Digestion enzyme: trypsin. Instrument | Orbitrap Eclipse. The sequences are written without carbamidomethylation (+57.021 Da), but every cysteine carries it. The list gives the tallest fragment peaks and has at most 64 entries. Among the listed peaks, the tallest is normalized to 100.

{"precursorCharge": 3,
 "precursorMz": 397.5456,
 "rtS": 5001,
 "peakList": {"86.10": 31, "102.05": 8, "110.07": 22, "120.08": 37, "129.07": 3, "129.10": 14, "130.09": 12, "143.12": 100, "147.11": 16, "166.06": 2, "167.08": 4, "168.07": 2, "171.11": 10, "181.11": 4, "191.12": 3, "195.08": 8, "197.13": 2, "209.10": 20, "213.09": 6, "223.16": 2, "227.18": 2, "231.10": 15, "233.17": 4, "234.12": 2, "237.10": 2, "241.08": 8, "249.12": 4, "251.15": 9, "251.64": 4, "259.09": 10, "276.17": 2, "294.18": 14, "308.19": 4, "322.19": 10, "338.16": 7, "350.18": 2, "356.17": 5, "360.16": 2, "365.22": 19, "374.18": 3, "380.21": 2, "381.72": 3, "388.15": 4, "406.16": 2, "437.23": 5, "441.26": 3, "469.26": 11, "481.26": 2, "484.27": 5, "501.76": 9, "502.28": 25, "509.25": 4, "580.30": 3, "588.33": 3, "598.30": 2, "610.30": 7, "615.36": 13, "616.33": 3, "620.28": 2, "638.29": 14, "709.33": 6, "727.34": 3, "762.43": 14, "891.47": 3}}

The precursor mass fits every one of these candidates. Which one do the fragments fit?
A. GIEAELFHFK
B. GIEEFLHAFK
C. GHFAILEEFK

B fits best. Ion matches (b and y): 4 for A, 11 for B and 2 for C.

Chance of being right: 0.99
Ions assigned: imm L/I = 86.10 | imm E = 102.05 | imm H = 110.07 | imm F = 120.08 | y_1-H2O+ = 129.10 | y_1-NH3+ = 130.09 | a_2+ = 143.12 | y_1+ = 147.11 | b_2+ = 171.11 | int. HA-CO = 181.11 | int. HA = 209.10 | int. LH-CO = 223.16 | int. EE-CO = 231.10 | int. EE-H2O = 241.08 | int. LH = 251.15 | y_4++ = 251.64 | int. EE = 259.09 | y_2-H2O+ = 276.17 | y_2+ = 294.18 | y_5++ = 308.19 | int. LHA = 322.19 | int. HAF = 356.17 | y_3+ = 365.22 | y_6++ = 381.72 | int. EEF-H2O = 388.15 | int. EEF = 406.16 | y_7-H2O++ = 437.23 | int. FLHA = 469.26 | y_4-H2O+ = 484.27 | y_8-H2O++ = 501.76 | y_4+ = 502.28 | y_5+ = 615.36 | y_6+ = 762.43 | y_7+ = 891.47